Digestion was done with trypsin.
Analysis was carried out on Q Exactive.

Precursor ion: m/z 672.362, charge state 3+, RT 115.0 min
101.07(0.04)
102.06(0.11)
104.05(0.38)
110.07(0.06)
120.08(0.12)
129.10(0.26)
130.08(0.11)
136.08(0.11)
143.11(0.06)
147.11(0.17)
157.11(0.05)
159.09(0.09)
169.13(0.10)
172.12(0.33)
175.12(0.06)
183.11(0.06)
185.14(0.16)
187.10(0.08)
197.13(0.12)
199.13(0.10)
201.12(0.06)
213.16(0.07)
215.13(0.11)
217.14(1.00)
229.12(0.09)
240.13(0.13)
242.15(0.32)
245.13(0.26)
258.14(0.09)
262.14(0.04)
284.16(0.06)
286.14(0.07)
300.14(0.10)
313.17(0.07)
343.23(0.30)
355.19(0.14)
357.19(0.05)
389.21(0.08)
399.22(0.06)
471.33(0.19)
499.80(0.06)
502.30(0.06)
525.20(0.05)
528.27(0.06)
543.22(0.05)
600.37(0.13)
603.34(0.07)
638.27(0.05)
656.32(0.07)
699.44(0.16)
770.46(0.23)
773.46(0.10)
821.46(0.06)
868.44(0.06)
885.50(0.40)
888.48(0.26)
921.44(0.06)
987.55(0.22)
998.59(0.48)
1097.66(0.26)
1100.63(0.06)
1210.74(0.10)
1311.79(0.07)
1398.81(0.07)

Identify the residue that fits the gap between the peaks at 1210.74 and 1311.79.
The observed gap, 101.05, agrees with the residue mass of threonine (T), 101.05.

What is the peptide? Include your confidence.
MLENESTLVLDAVEKPVK, probability 99%

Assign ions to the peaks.
Imm-E = 102.06, Imm-M = 104.05, y1 = 147.11, PV internal = 197.13, LV internal = 213.16, a2 = 217.14, LD internal = 229.12, b2 = 245.13, DAV internal = 286.14, y3 = 343.23, VLDA internal = 399.22, y4 = 471.33, y9 2+ = 499.80, y5 = 600.37, y6 = 699.44, y7 = 770.46, y15 2+ = 821.46, y8 = 885.50, y9 = 998.59, y10 = 1097.66, y11 = 1210.74, y12 = 1311.79, y13 = 1398.81

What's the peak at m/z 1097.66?
The annotation at m/z 1097.66 is y10, which stands for the last 10 residues (VLDAVEKPVK), charge 1+.

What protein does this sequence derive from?
Monocarboxylate transporter 10 (SLC16A10, A0A142EGP8), residues 482 to 499.

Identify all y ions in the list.
y1, y3, y4, y5, y6, y7, y8, y9, y10, y11, y12, y13 and y15.

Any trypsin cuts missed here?
No missed cleavages.